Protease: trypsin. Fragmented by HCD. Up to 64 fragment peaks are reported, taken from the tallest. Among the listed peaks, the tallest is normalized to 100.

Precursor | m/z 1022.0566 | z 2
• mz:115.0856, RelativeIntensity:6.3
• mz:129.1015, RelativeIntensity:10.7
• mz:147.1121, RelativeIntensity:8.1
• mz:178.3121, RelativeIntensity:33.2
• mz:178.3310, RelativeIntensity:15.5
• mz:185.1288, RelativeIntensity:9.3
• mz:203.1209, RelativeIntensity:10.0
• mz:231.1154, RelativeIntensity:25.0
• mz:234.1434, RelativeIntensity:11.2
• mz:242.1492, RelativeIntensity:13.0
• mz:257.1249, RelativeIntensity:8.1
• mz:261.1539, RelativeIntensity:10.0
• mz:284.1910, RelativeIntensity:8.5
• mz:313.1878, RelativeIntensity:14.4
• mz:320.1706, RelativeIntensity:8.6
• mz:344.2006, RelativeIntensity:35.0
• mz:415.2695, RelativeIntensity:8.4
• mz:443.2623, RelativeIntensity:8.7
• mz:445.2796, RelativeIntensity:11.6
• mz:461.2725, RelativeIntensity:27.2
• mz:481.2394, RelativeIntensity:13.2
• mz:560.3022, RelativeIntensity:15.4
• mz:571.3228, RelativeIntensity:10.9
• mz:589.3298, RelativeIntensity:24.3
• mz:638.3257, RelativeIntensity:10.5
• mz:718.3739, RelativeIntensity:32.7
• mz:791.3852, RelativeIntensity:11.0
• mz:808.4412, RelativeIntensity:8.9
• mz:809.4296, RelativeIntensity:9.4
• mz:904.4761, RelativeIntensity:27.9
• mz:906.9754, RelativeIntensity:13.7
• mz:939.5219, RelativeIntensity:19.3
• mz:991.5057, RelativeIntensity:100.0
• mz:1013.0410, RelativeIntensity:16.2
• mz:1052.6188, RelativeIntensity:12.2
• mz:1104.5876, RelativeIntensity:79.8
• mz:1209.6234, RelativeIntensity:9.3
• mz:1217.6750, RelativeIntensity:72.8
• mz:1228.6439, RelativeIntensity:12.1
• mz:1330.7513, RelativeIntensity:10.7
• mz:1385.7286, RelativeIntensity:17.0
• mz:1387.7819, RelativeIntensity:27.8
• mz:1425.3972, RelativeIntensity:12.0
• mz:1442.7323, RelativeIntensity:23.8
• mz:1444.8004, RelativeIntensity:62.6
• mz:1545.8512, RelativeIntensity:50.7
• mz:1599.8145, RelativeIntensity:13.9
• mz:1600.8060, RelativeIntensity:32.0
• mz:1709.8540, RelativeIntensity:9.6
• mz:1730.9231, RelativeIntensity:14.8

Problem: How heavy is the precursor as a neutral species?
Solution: Evaluating 2 × (m/z − 1.00728) gives 2042.099 Da.

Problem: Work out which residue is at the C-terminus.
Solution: Lysine, written K.

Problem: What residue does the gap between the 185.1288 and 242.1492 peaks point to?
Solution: Gap 57.0204: glycine (G), residue mass 57.0215.

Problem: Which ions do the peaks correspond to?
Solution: 129.1015 [y_1-H2O], 147.1121 [y_1], 185.1288 [b_2], 234.1434 [y_2], 242.1492 [b_3], 257.1249 [int AGQ], 313.1878 [b_4], 443.2623 [y_5-H2O], 461.2725 [y_5], 481.2394 [b_6-NH3], 571.3228 [y_6-H2O], 589.3298 [y_6], 638.3257 [b_8-H2O], 718.3739 [y_7], 808.4412 [b_10-H2O], 904.4761 [y_9], 939.5219 [b_11], 991.5057 [y_10], 1013.0410 [prec-H2O²⁺], 1052.6188 [b_12], 1104.5876 [y_11], 1217.6750 [y_12], 1330.7513 [y_13], 1387.7819 [y_14], 1444.8004 [y_15], 1545.8512 [y_16], 1730.9231 [y_18]

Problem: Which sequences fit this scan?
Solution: {"ALGAGQTGGLLLSSVEQGGLSK": 0.99}

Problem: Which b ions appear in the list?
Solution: b2, b3, b4, b11 and b12.

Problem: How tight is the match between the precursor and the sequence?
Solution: Using the theoretical m/z of 1022.0577, one obtains an error of -1.0 ppm.

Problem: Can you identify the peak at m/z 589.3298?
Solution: m/z 589.3298 corresponds to y_6, i.e. the last 6 residues (QGGLSK), charge 1+.

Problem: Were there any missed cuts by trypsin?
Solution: No.